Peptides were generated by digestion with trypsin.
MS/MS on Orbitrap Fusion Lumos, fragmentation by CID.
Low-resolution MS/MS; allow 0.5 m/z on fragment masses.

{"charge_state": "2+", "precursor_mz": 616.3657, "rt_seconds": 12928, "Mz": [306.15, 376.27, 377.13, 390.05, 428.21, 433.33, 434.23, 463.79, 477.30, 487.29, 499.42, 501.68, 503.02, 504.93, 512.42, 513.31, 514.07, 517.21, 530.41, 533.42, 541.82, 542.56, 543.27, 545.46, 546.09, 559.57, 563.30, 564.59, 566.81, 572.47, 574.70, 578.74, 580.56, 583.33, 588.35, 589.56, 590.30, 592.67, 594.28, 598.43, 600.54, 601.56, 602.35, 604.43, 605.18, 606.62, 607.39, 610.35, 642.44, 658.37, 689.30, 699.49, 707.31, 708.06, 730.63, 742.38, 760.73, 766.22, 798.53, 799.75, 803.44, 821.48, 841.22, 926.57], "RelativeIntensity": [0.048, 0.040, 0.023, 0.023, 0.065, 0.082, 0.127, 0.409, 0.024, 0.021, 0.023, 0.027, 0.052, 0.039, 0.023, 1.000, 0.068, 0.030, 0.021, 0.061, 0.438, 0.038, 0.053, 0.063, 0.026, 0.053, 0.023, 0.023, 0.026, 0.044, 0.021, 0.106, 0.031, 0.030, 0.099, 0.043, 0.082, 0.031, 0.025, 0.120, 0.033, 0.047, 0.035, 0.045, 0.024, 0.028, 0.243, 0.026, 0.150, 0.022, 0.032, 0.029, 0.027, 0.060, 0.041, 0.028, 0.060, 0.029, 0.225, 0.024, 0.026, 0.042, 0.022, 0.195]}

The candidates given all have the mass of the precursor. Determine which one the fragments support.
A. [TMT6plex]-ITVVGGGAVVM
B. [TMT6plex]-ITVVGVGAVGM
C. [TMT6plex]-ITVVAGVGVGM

Candidate B. Matched b and y fragment ions: 6 for A, 11 for B and 6 for C.

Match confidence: 99%
Fragment annotation: y(3) at 306.15 | y(5) at 434.23 | y(7) at 590.30 | prec-18(2+) at 607.39 | b(4) at 642.44 | y(8) at 689.30 | b(5) at 699.49 | b(6) at 798.53 | b(8) at 926.57